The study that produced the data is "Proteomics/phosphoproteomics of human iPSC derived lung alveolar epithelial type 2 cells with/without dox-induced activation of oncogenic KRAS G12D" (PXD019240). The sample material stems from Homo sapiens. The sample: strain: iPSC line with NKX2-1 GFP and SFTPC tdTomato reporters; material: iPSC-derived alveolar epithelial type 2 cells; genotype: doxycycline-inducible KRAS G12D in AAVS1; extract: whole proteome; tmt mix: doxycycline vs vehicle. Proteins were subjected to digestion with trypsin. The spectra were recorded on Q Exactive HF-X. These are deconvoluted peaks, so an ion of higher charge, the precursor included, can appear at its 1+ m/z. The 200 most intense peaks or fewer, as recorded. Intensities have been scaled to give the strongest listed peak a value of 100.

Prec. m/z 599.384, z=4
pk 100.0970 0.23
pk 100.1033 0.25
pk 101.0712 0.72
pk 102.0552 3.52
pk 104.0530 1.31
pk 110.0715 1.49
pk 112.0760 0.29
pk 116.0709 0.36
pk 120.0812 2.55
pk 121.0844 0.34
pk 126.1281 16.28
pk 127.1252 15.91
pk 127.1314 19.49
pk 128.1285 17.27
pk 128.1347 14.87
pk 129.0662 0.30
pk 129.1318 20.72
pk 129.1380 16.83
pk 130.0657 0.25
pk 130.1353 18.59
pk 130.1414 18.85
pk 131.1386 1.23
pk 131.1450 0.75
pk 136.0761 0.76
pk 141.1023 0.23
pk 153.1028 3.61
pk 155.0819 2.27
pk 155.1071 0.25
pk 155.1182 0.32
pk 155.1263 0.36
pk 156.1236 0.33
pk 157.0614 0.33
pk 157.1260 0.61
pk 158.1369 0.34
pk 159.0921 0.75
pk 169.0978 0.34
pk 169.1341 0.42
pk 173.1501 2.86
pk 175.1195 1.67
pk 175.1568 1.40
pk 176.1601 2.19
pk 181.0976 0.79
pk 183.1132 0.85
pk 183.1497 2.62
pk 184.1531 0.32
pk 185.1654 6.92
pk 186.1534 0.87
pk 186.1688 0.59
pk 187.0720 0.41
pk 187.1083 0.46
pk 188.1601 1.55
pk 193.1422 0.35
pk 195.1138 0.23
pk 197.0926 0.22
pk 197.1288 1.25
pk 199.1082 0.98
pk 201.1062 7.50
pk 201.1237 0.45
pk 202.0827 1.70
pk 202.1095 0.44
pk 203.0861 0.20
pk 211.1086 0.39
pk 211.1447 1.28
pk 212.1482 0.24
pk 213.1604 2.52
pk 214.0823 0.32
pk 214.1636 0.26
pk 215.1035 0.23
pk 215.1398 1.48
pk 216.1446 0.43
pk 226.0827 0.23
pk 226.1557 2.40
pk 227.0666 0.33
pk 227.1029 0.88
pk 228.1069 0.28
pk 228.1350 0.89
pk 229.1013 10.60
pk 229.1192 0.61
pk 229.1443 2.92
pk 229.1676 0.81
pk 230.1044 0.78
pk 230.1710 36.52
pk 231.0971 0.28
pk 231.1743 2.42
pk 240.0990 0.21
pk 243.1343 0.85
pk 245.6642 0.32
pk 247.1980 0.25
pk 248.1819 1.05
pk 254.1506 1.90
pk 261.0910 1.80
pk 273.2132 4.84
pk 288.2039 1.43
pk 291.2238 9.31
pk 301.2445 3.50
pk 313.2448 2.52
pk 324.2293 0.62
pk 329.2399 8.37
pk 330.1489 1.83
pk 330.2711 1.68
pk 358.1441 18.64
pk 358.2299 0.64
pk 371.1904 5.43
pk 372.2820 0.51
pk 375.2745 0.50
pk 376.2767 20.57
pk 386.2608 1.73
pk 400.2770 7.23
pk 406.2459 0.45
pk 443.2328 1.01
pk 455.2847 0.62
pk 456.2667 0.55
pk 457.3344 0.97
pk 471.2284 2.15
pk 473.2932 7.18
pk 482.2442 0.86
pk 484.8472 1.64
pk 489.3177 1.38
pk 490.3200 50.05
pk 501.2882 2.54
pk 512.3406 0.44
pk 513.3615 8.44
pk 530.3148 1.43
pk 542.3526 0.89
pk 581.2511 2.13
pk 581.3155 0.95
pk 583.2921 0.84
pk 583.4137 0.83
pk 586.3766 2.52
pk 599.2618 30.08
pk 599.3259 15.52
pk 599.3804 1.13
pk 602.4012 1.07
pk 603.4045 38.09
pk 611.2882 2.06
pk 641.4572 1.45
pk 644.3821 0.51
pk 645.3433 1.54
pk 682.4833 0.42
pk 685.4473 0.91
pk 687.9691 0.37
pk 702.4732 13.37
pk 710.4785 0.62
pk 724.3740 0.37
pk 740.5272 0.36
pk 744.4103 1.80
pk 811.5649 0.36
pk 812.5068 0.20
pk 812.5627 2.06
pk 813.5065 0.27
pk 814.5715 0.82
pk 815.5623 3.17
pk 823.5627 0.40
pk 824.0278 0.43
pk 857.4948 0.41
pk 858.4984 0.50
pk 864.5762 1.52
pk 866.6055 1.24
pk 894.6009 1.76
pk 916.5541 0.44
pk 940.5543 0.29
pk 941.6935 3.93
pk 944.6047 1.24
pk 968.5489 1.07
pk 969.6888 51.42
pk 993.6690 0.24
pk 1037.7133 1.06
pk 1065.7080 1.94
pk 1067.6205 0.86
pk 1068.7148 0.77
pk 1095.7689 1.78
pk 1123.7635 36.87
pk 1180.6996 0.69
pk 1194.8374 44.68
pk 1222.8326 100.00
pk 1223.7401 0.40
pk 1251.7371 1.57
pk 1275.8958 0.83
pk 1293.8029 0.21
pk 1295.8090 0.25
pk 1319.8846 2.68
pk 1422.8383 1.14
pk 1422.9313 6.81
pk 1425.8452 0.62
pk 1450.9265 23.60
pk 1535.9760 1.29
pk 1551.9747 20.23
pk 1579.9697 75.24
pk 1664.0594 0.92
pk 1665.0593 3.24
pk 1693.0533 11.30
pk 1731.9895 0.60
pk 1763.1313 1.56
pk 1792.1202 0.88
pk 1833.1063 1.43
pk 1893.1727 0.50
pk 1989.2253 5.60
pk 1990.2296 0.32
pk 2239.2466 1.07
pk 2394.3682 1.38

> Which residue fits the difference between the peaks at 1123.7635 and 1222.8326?
The gap amounts to 99.0691; the matching residue is valine (V) at residue mass 99.0684.

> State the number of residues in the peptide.
Residues: 16.

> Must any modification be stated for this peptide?
Yes, it has a TMT 6/10/11-plex tag on the N-terminus, a TMT 6/10/11-plex tag on K5 and a TMT 6/10/11-plex tag on K16.

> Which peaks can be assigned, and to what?
y1 +K[TMT6plex] (376.28), y2 +N (490.32), y2²⁺ (245.66), y3 +L (603.40), y4 +V (702.47), y5 +I (815.56), y6 +E (944.60), y11 (1425.85), b1 +[TMT6plex]-V (329.24), b2 +A (400.28), b3 +I (513.36), b5 +VK[TMT6plex] (969.69), b7 +PG (1123.76), b8 +V (1222.83), b9 +P (1319.88), b10 +M (1450.93), b11 +E (1579.97), b12 +I (1693.05), b13 +V (1792.12), y2-NH3 (473.29), y3-NH3 (586.38), y4-NH3 (685.45), a1 (301.24), a2 (372.28), a5 (941.69), a7 (1095.77), a8 (1194.84), a10 (1422.93), a11 (1551.97), a12 (1665.06), int PG (155.08), int VP-CO (169.13), int IV-CO (185.17), int VP (197.13), int PM-CO (201.11), int IV (213.16), int EI-CO (215.14), int LN (228.14), int PM (229.10), int EI (243.13), int PGV (254.15), int ME (261.09), int PME (358.14), int EIVL (455.28), int VK[TMT6plex] (457.33), int PMEI (471.23), int PGVPM (482.24), int K[TMT6plex]PG (512.34), int PGVPME (611.29), int AIVK[TMT6plex] (641.46), imm(E) (102.06), imm(M) (104.05), cleaved tag (230.17), reporter (126.13), reporter (127.13), reporter (127.13), reporter (128.13), reporter (128.13), reporter (129.13), reporter (129.14), reporter (130.14), reporter (130.14), reporter (131.14), reporter (131.15), int IV-CO M+1 (186.17), int PM-CO M+1 (202.11), int IV M+1 (214.16), int EI-CO M+1 (216.14), cleaved tag M+1 (231.17)

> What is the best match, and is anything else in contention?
{"[TMT6plex]-VAIVK[TMT6plex]PGVPMEIVLNK[TMT6plex]": "99%"}

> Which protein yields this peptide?
Hypoxia up-regulated protein 1 (HYOU1, Q9Y4L1), residues 47 to 62.

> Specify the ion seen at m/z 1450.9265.
Assignment for m/z 1450.9265: b10, i.e. the first 10 residues (VAIVKPGVPM), charge 1+.

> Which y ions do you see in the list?
y1, y2, y3, y4, y5, y6 and y11.